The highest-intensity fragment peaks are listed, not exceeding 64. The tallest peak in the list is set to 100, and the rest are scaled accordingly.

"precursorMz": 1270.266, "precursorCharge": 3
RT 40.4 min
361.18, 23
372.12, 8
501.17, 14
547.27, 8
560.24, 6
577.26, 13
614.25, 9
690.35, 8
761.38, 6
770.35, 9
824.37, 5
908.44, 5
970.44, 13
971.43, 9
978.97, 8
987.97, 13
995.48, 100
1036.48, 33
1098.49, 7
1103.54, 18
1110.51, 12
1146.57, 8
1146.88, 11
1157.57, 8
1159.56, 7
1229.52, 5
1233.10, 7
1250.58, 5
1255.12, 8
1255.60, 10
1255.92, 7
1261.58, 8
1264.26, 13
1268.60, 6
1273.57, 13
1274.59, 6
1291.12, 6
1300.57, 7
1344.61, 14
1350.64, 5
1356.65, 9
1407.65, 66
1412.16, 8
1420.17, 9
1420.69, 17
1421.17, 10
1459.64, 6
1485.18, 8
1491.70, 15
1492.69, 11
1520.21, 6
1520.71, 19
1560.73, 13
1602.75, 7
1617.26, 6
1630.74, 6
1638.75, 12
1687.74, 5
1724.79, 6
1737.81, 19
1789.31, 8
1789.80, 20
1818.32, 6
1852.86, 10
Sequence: [Gln->pyro-Glu]-QMEEIRAEQMASATAGLRDVFFAYDSFAISEEGR (0.99)
Intensity explained: 71%; Backbone bonds with an ion: 24 of 33; Measured neutral mass: 3807.776 Da
Assigned peaks:
y3+ 361.18
b3+ 372.12
b4+ 501.17
y5-NH3+ 560.24
y5+ 577.26
b5+ 614.25
y6+ 690.35
y7+ 761.38
b6+ 770.35
b7-NH3+ 824.37
y8+ 908.44
b8+ 970.44
b18++ 978.97
y9+ 995.48
b19++ 1036.48
b9+ 1098.49
y10+ 1110.51
b21++ 1159.56
b10+ 1229.52
b22++ 1233.10
y23++ 1255.12
prec-H2O+++ 1264.26
b23++ 1268.60
y11+ 1273.57
b11+ 1300.57
y12+ 1344.61
b25++ 1407.65
y26++ 1420.17
y13+ 1491.70
y28++ 1520.21
y28++ isotope 1520.71
b15+ 1630.74
y14+ 1638.75
b16+ 1687.74
b31++ 1724.79
y15+ 1737.81
b32++ 1789.31
b32++ isotope 1789.80
y16+ 1852.86

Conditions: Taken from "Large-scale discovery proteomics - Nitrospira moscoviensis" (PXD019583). The sample was sourced from Nitrospira moscoviensis. Sample conditions: strain: M-1; genome: NZ_CP011801.1; material: cells; medium: NOB mineral salts medium with nitrite; setting: membrane bioreactor, steady state; extract: membrane protein fraction (DDM solubilised). Enzymatic digestion was performed using trypsin. Measured on Q Exactive.